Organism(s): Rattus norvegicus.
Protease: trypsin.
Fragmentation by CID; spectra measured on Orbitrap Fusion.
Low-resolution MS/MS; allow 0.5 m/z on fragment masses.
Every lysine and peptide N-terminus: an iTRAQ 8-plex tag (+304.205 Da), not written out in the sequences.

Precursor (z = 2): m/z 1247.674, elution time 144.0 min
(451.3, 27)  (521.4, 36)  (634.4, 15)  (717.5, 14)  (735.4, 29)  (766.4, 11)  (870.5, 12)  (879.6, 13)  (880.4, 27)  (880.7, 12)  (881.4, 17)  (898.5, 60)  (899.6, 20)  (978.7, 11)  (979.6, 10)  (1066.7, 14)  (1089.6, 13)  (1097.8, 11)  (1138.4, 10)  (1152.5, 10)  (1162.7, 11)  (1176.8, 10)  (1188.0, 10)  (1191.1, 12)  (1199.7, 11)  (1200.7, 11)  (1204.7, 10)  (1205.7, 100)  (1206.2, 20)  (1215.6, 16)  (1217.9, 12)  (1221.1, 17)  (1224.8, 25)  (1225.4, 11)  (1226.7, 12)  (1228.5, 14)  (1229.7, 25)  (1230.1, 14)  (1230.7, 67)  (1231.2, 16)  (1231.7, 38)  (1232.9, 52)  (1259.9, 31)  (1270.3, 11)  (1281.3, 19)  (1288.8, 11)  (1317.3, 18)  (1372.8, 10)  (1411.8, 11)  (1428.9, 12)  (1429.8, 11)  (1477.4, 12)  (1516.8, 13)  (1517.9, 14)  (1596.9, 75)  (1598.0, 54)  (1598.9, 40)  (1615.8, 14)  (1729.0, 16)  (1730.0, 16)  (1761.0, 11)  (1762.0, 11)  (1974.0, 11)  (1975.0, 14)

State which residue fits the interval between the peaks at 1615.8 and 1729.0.
It works out to 113.2, which fits leucine or isoleucine (L/I) (residue mass 113.1).

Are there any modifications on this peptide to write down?
No.

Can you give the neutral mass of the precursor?
2493.333 Da, obtained as 2 × (m/z − 1.00728).

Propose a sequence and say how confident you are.
TDITYPAGFMDVISIDK
Probability: 0.99

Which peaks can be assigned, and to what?
y1+	451.3
b2+	521.4
b3+	634.4
b4-H2O+	717.5
b4+	735.4
y4+	766.4
a5+	870.5
y5+	879.6
b5-H2O+ or y13++	880.4
b5+	898.5
b5+ isotope	899.6
y6+	978.7
b7+	1066.7
y8+	1224.8
y10-NH3+	1411.8
y10+	1428.9
y10+ isotope	1429.8
b11+	1516.8
b11+ isotope	1517.9
y12+	1596.9
y12+ isotope	1598.0
b12+	1615.8
b13+	1729.0
b13+ isotope	1730.0
y15+	1974.0
y15+ isotope	1975.0